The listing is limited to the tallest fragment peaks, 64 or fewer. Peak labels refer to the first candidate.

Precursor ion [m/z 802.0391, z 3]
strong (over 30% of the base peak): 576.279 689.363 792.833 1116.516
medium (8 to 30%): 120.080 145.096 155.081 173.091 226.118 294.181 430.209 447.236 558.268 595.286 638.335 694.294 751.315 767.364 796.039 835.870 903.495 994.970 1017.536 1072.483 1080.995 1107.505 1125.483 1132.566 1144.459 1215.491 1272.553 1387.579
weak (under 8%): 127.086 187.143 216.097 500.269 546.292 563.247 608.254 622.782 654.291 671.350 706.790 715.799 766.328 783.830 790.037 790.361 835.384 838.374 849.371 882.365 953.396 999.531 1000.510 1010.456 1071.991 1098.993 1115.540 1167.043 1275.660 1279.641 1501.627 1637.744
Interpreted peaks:
* 120.080 = imm(F)
* 145.096 = a2
* 155.081 = b2-H2O
* 173.091 = b2
* 216.097 = internal NT
* 226.118 = b3-H2O
* 294.181 = y2
* 430.209 = y3-NH3
* 447.236 = y3
* 500.269 = y8-H2O++
* 558.268 = y4-H2O
* 563.247 = b12++
* 576.279 = y4
* 654.291 = b7
* 671.350 = y5-H2O
* 689.363 = y5
* 694.294 = b14++
* 751.315 = b15++
* 767.364 = b8
* 792.833 = b16-H2O++
* 796.039 = precursor-H2O+++
* 849.371 = b17-H2O++
* 903.495 = y7
* 994.970 = y17++
* 999.531 = y8-H2O
* 1000.510 = y8-NH3
* 1010.456 = b11
* 1017.536 = y8
* 1071.991 = y19-H2O++
* 1072.483 = y19-NH3++
* 1080.995 = y19++
* 1107.505 = y20-H2O++
* 1115.540 = y9-NH3
* 1116.516 = y20++
* 1125.483 = b12
* 1132.566 = y9
* 1167.043 = y21++
* 1272.553 = b13
* 1279.641 = y10
* 1387.579 = b14
* 1501.627 = b15
* 1637.744 = y14
Suggested sequence: ATAGDTHLGGEDFDNTLLEH(+15.99)FK
Chance of being right: 90%
Molecular formula: C104H154N28O38
Mass error: -1.0 ppm
Share of listed intensity explained: 81%
Backbone bonds with an ion: 15 of 21
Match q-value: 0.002
Order not shown by the fragments: G4-D5, T6-H7, G9-E11, T16-L17, F21-K22

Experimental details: Species listed for the study: Yarrowia lipolytica and Rhodotorula toruloides. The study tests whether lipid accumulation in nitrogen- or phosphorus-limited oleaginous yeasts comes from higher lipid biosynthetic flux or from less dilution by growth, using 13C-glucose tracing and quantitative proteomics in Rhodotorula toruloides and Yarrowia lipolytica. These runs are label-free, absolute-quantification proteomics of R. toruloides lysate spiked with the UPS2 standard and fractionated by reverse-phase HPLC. The sample: strain: IFO0880; material: cells; method: label-free data-dependent acquisition, Orbitrap Fusion Lumos. Digestion: trypsin. Dissociation method: HCD.